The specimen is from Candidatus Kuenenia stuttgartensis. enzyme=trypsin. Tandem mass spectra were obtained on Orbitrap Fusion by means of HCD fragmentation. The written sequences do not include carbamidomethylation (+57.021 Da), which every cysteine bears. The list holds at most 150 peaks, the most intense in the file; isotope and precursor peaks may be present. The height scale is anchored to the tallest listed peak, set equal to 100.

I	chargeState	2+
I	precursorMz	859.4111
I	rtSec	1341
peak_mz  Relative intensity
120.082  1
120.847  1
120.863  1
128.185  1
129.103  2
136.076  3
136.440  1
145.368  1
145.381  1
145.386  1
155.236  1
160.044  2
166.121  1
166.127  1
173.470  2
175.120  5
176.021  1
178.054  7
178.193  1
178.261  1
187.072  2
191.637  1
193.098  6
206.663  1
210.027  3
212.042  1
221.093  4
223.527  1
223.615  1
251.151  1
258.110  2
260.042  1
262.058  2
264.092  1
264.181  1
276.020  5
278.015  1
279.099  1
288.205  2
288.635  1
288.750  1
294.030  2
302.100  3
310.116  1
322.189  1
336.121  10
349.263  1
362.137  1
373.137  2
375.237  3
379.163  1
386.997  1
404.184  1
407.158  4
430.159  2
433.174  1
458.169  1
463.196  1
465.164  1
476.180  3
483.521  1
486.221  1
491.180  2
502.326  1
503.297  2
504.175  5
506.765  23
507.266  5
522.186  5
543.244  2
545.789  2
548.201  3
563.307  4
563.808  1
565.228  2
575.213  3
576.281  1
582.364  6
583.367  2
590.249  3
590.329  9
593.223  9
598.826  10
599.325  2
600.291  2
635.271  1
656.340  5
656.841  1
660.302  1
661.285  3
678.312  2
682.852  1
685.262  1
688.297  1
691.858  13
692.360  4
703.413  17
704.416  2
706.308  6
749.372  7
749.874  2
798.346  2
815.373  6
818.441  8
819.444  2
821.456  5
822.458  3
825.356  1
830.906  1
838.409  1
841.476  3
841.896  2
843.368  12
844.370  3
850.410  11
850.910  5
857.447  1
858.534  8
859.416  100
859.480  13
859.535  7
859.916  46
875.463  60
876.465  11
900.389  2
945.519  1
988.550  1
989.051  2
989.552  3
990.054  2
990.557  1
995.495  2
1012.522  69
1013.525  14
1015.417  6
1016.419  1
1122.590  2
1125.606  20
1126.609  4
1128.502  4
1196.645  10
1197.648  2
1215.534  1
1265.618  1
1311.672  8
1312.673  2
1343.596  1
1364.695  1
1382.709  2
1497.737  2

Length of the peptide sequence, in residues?
16 amino acid residues.

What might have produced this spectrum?
GYDADALHGDISQSLR
Certainty: secure, 99%

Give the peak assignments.
y1 = 175.120, y2 = 288.205, y3 = 375.237, y4 = 503.297, y5 = 590.329, y6 = 703.413, y7 = 818.441, y8 = 875.463, y9 = 1012.522, y9 2+ = 506.765, y10 = 1125.606, y10 2+ = 563.307, y11 = 1196.645, y11 2+ = 598.826, y12 = 1311.672, y12 2+ = 656.340, y13 = 1382.709, y13 2+ = 691.858, y14 = 1497.737, y14 2+ = 749.372, y15 2+ = 830.906, b2 = 221.093, b3 = 336.121, b4 = 407.158, b5 = 522.186, b6 = 593.223, b7 = 706.308, b8 = 843.368, b9 = 900.389, b10 = 1015.417, b11 = 1128.502, b12 = 1215.534, b13 = 1343.596, y8-H2O = 857.447, y9-NH3 = 995.495, y13-H2O = 1364.695, y13-H2O 2+ = 682.852, b5-H2O = 504.175, b6-H2O = 575.213, b7-H2O = 688.297, b8-H2O = 825.356, a2 = 193.098, a4 = 379.163, a6 = 565.228, a7 = 678.312, a8 = 815.373, p-H2O 2+ = 850.410, p 2+ = 859.416, internal-DA = 187.072, internal-LH = 251.151, internal-ADA = 258.110, internal-YD = 279.099, internal-DAD = 302.100, internal-HGD = 310.116, internal-ALH = 322.189, internal-DADA = 373.137, internal-YDAD = 465.164, immonium Y = 136.076, y9 2+ M+1 = 507.266, y10 2+ M+1 = 563.808, y11 2+ M+1 = 599.325, y12 2+ M+1 = 656.841, y13 2+ M+1 = 692.360, y6 M+1 = 704.416, y14 2+ M+1 = 749.874, y7 M+1 = 819.444, b8 M+1 = 844.370, p-H2O 2+ M+1 = 850.910, p 2+ M+1 = 859.916, y8 M+1 = 876.465, y9 M+1 = 1013.525, b10 M+1 = 1016.419, y10 M+1 = 1126.609, y11 M+1 = 1197.648, y12 M+1 = 1312.673

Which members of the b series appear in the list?
b2, b3, b4, b5, b6, b7, b8, b9, b10, b11, b12 and b13.

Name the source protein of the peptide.
DEAD-box ATP-dependent RNA helicase RhpA (DeaD, Q1Q7A6, Kuenenia stuttgartiensis), residues 265 to 280; it is shared, with other genes numbering 1.